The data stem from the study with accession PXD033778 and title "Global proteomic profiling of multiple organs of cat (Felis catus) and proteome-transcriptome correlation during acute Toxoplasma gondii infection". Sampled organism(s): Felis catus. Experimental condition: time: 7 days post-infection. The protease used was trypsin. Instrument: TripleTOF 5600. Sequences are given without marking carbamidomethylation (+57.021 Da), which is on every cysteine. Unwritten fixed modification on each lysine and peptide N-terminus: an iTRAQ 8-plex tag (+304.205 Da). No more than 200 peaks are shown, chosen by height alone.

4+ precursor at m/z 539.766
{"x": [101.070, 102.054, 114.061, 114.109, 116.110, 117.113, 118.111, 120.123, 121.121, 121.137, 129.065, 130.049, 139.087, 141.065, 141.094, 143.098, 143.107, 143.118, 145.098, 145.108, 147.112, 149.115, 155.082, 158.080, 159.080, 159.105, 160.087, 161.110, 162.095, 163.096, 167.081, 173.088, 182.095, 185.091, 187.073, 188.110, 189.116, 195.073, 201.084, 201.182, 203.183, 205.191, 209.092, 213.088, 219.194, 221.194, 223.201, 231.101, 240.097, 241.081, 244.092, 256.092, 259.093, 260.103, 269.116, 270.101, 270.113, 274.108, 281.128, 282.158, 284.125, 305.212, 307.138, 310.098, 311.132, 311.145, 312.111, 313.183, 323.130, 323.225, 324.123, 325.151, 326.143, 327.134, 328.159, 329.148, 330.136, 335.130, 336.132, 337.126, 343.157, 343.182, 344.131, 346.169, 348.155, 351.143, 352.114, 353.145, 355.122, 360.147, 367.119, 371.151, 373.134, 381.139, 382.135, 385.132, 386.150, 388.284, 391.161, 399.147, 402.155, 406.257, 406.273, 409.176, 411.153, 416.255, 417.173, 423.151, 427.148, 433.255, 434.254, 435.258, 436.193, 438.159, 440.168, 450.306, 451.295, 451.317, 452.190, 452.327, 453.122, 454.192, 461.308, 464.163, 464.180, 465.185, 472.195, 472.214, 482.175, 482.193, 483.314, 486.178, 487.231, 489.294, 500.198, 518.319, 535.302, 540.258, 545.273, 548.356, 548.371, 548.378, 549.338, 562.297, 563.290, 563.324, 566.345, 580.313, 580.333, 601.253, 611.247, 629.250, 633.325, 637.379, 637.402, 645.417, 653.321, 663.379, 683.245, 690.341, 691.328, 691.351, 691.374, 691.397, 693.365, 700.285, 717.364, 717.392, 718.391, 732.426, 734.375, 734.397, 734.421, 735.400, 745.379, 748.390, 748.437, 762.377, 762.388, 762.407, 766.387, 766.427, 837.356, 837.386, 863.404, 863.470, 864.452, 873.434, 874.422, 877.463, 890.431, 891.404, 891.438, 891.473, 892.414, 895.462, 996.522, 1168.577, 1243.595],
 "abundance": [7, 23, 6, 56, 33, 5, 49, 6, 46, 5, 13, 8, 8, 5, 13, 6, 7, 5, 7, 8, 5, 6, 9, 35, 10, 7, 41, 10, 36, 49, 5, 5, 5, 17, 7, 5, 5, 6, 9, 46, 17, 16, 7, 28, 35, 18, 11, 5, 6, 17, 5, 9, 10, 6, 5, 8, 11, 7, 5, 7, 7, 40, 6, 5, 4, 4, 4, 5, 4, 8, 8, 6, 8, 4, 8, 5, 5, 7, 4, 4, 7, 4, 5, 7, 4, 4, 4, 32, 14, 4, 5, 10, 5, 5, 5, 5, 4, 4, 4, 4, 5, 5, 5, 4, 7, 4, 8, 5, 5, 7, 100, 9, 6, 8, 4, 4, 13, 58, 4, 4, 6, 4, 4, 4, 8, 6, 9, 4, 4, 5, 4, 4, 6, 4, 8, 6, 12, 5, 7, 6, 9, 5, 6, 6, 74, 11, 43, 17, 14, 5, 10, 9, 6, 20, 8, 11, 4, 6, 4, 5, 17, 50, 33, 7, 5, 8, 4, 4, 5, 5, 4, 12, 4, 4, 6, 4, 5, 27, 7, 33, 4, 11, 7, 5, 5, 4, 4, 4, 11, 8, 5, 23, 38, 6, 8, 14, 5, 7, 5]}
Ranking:
1) EEQAEPDGTEEADK [confident]
Modified residues: only the fixed ones
Chemical formula: C75[13C]14H142N22[15N]2O37
Intensity explained: 35%
Bond coverage: 12 of 13
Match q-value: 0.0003
Observed mass: 2155.035 Da
Residues whose order the peaks leave open: D7-G8
Ion assignments: 451.317: y1; 566.345: y2; 637.379: y3; 766.427: y4; 895.462: y5; 996.522: y6; 1168.577: y8; 434.254: b1; 563.290: b2; 691.351: b3; 762.388: b4; 891.438: b5; 877.463: y5-H2O; 745.379: b4-NH3; 873.434: b5-H2O; 874.422: b5-NH3; 1243.595: b9-H2O; 406.257: a1; 535.302: a2; 734.397: a4; 399.147: internal-EPDG; 500.198: internal-PDGTE; 101.070: imm Q; 102.054: imm E; 305.212: cleaved tag; 114.109: tag reporter; 116.110: tag reporter; 117.113: tag reporter; 118.111: tag reporter; 121.121: tag reporter; 435.258: b1 isotope; 735.400: a4 isotope